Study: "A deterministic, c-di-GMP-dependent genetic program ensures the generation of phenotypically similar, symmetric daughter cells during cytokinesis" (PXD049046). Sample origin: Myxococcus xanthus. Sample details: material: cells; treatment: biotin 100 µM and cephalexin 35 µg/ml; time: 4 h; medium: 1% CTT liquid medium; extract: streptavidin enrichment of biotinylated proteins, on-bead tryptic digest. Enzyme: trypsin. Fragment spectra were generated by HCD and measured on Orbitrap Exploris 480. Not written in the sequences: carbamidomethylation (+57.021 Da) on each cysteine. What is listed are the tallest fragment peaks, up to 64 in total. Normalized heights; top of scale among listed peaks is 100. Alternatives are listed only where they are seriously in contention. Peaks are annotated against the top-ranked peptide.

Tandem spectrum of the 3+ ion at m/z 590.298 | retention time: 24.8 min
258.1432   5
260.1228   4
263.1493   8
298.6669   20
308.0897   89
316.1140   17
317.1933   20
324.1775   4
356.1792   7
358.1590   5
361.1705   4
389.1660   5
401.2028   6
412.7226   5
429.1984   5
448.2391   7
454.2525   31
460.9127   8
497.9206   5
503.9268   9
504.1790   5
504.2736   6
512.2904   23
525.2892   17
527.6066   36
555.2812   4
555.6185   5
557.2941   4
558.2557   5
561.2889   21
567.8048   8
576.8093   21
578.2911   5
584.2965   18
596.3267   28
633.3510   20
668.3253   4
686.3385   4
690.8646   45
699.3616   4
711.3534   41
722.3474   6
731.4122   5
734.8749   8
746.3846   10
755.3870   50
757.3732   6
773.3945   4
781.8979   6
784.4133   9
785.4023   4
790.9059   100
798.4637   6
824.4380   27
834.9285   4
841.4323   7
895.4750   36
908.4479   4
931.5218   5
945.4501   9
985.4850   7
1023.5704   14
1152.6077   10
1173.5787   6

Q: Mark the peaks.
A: 317.1933 (y3); 454.2525 (y4); 525.2892 (y5); 263.1493 (y5^2); 596.3267 (y6); 298.6669 (y6^2); 711.3534 (y7); 356.1792 (y7^2); 824.4380 (y8); 412.7226 (y8^2); 895.4750 (y9); 448.2391 (y9^2); 1023.5704 (y10); 512.2904 (y10^2); 1152.6077 (y11); 576.8093 (y11^2); 633.3510 (y12^2); 690.8646 (y13^2); 755.3870 (y14^2); 503.9268 (y14^3); 790.9059 (y15^2); 527.6066 (y15^3); 841.4323 (y16^2); 561.2889 (y16^3); 260.1228 (b3); 389.1660 (b4); 945.4501 (b9); 567.8048 (y11-18^2); 746.3846 (y14-18^2); 781.8979 (y15-18^2); 429.1984 (b8-17^2); 361.1705 (a4); 584.2965 (precursor-18^3); 258.1432 (EK internal); 316.1140 (AED internal); 358.1590 (EDI internal)

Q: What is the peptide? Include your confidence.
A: STAEDIEKALDAAHAAR [near certain]